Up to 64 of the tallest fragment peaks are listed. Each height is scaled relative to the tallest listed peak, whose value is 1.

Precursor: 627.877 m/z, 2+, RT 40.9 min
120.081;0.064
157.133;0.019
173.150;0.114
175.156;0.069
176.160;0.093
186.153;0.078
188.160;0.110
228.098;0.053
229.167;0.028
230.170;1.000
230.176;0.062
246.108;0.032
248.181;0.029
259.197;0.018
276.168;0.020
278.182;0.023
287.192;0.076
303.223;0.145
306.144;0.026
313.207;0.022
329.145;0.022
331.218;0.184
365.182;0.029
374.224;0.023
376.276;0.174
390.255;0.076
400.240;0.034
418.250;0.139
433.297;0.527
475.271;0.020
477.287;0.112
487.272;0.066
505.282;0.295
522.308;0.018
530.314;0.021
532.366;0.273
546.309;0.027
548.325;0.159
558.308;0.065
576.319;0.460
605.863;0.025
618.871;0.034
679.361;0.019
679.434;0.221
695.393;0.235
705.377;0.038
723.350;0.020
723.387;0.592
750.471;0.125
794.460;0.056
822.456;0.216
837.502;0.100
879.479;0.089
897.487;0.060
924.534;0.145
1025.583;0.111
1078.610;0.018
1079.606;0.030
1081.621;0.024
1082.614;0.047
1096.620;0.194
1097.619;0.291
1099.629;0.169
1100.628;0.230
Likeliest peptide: [+229.1629]-TSSAFVGK[+229.1629]
Confidence: almost certain, 99%
PTMs: a TMT 6/10/11-plex tag on the N-terminus and a TMT 6/10/11-plex tag on K8
Elemental formula: C51[13C]8H97N11[15N]2O16
Calculated monoisotopic mass: 1253.7385 Da
From protein: 26S proteasome non-ATPase regulatory subunit 1 (PSMD1, Q99460)
Taxon: Homo sapiens
Residues the ladder does not order: none
Assignments: 376.28 is y1, 433.30 is y2, 532.37 is y3, 679.43 is y4, 750.47 is y5, 837.50 is y6, 924.53 is y7, 331.22 is b1, 418.25 is b2, 505.28 is b3, 576.32 is b4, 723.39 is b5, 822.46 is b6, 879.48 is b7, 400.24 is b2-H2O, 487.27 is b3-H2O, 558.31 is b4-H2O, 705.38 is b5-H2O, 303.22 is a1, 390.26 is a2, 477.29 is a3, 548.33 is a4, 695.39 is a5, 794.46 is a6, 618.87 is precursor-H2O^2, 228.10 is SSA-H2O internal, 246.11 is SSA internal, 306.14 is SAF internal, 120.08 is immonium F, 230.17 is cleaved tag

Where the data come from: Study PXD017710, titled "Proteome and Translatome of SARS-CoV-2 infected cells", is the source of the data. Species: Homo sapiens. Conditions of this sample: run type: fraction series; material: cells; fraction: 6. Proteins were subjected to digestion with trypsin. The mass spectrometer used was Q Exactive HF, with HCD as the fragmentation method.